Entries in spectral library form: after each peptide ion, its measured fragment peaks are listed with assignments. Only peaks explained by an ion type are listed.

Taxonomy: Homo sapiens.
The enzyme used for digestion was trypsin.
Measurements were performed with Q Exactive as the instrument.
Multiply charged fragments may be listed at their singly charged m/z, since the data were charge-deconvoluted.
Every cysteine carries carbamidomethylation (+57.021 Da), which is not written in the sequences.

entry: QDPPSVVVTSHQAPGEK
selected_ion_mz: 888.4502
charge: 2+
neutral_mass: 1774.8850
x: [129.1019,147.1122,155.0812,185.0913,226.0828,227.0669,244.0925,282.1447,284.1238,324.1190,333.1751,341.1465,381.2127,383.2284,421.1715,430.2290,480.2828,501.2675,508.2049,525.2385,579.3490,606.2897,624.3091,629.3236,718.3743,723.3713,766.3855,853.4140,879.4403,879.9479,954.4665,1053.5280,1152.5979,1435.7494,1532.8027]
height: [3,2,2,2,6,2,12,9,4,9,2,4,8,2,2,48,7,10,2,3,3,2,4,3,6,7,2,3,2,3,11,14,15,11,100]
annotation: ["y1-H2O","y1","int. PG","int. PS","b2-H2O","b2-NH3","b2","int. PPS","int. PGE","b3-NH3","y3","b3","int. PPSV","int. PSVV","b4-NH3","y4","int. PPSVV","y5","b5-NH3","b5","int. PPSVVV","b6-H2O","b6","y6","y14^2","b7","y7","y8","p-H2O^2","p-NH3^2","y9","y10","y11","y14","y15"]
Confidence in the match: confident, 99%

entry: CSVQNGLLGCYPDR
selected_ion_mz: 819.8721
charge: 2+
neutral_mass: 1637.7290
x: [133.0426,175.1186,220.0749,228.1341,230.0592,248.0693,285.1547,290.1472,329.1267,347.1357,370.1720,387.1983,475.2001,550.2621,629.2350,710.2903,750.2846,767.3124,880.3959,993.4885,1050.5031,1164.5464,1275.5853,1292.6116,1391.6633]
height: [18,53,26,5,44,53,6,5,73,27,19,49,7,25,22,16,6,100,81,21,63,85,30,48,9]
annotation: ["a1","y1","a2","int. VQ","b2-H2O","b2","int. NGL","y2","b3-H2O","b3","y3-NH3","y3","b4","y4","b6-NH3","y5","y6-NH3","y6","y7","y8","y9","y10","y11-NH3","y11","y12"]
Confidence in the match: confident, 99%

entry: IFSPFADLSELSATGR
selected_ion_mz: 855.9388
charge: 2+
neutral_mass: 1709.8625
x: [120.0807,175.1187,233.1638,261.1602,314.1500,316.1663,332.1616,431.1898,491.2586,604.3381,682.3445,733.3802,820.4115,915.4883,933.5032,1048.5278,1119.5762,1266.6385,1363.6943,1450.7064]
height: [100,15,61,42,12,9,18,14,12,11,43,14,59,12,46,46,59,38,44,32]
annotation: ["imm. F","y1","a2","b2","int. FSP-H2O","y3-NH3","int. FSP","int. PFAD","y5","y6","y13^2","y7","y8","y9-H2O","y9","y10","y11","y12","y13","y14"]
Confidence in the match: confident, 99%

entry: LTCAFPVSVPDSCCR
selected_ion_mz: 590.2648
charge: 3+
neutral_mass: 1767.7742
x: [133.0427,159.1116,175.1189,185.0925,187.1070,197.1279,213.0863,215.1381,232.0755,266.1488,284.1614,318.1187,333.1208,379.1444,446.2034,565.2804,575.2656,582.2117,593.2754,690.3270,697.2387,794.2898]
height: [3,2,11,3,2,3,8,2,3,17,3,2,4,3,6,3,6,35,15,3,17,100]
annotation: ["imm. C(cam)","int. VS-CO","y1","int. PD-CO","int. VS","b2-H2O","int. PD","b2","int. CA","int. PVS-H2O","int. PVS","y2-NH3","int. TCA","int. CAF","b4","a5","b5-H2O","y4","b5","b6","y5","y6"]
Confidence in the match: confident, 99%

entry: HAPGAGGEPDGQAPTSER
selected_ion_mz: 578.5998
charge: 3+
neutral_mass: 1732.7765
x: [127.0864,155.0812,158.0922,172.1075,175.1190,181.1086,185.0916,186.0876,187.0708,200.1029,209.1033,213.0862,226.1188,227.1029,244.0925,246.1216,270.1080,287.1347,340.1620,391.1951,398.1652,434.2159,469.2036,491.2340,492.2412,520.2642,548.2580,589.2935,649.3065,659.2882,660.3303,677.2979,788.3959,845.4116,889.3763,946.4014,960.4368,1057.4871]
height: [3,4,2,3,14,11,4,7,4,10,22,28,8,2,4,3,4,17,3,3,16,4,35,7,8,2,11,100,4,3,40,54,3,20,2,2,14,22]
annotation: ["int. PG-CO","int. PG","y1-NH3","int. QA-CO","y1","a2","int. PD-CO","int. GQ","int. GE","int. QA","b2","int. PD","int. APG","int. EP","int. GGE","b6^2","int. PDG","y2-NH3","int. PGAGG","y3","int. PDGQ","b5","int. PDGQA","b6","y4","a7","b7","y5","a8","b8-H2O","y6","b8","y7","y8","b10","b11","y9","y10"]
Confidence in the match: confident, 99%

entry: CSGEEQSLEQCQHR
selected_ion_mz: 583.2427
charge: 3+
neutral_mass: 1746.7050
x: [133.0430,145.0609,156.5919,159.0759,173.1281,175.1189,187.0708,201.1229,220.0748,230.0585,240.0975,248.0698,258.1077,274.1019,287.0803,298.1034,305.0903,312.1794,316.1119,356.1538,403.1435,416.1259,429.1872,434.1344,440.2345,477.2170,485.7328,486.2329,520.2460,545.1600,563.1716,593.2756,600.2681,657.7994,711.2994,728.3258,760.2558,778.2667,785.8343,839.3541,840.3464,857.3693,970.4562,1057.4825,1168.5176,1296.5649,1500.6514,1587.6748]
height: [76,4,5,16,15,55,41,6,87,7,15,34,17,6,4,4,17,36,17,4,5,5,9,15,24,5,14,17,7,5,8,4,63,9,17,75,9,6,7,38,20,95,43,100,47,16,47,25]
annotation: ["a1","int. SG","y2^2","int. GE-CO","int. SL-CO","y1","int. GE","int. SL","a2","b2-H2O","int. EQ-H2O","b2","int. EQ","int. SGE","b3-H2O","int. GEE-H2O","b3","y2","int. GEE","y5-NH3^2","int. SGEE","b4-H2O","y6^2","b4","y3","y7-NH3^2","y7^2","y7^2 isotope","y8-H2O^2","b5-H2O","b5","y9^2","y4","y10^2","y5-NH3","y5","b7-H2O","b7","y13-NH3^2","y6-H2O","y6-NH3","y6","y7","y8","y9-NH3","y10-H2O","y12","y13"]
Confidence in the match: confident, 99%